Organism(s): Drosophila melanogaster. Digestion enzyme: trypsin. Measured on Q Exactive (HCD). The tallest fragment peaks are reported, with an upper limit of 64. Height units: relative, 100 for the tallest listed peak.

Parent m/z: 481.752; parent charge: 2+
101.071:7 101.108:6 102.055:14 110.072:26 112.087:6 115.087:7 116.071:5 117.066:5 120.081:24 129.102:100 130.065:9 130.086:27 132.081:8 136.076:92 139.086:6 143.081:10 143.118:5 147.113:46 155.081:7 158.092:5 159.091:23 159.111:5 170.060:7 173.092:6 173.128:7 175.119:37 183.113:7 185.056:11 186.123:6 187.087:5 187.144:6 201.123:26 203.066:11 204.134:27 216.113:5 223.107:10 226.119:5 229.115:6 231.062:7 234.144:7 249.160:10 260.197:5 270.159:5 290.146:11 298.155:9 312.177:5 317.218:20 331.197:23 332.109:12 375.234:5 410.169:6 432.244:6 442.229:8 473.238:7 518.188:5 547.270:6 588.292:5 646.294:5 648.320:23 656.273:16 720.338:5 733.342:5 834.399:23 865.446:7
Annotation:
101.108  a1
129.102  y1-H2O
130.086  y1-NH3
147.113  y1
159.091  Imm-W
186.123  y2-H2O
204.134  y2
298.155  b2-NH3
317.218  y3
332.109  int TDD
432.244  y4
473.238  parent-NH3 2+
518.188  int WTDD
547.270  y5
648.320  y6
834.399  y7
Best match: KWTDDLGK
Confidence: very strong, 99%
Formula: C43H67N11O14
Monoisotopic mass: 961.4869 Da
Matched intensity: 40%
Backbone bonds with an ion: 7 of 7
Observed mass: 961.489 Da
Order not shown by the fragments: none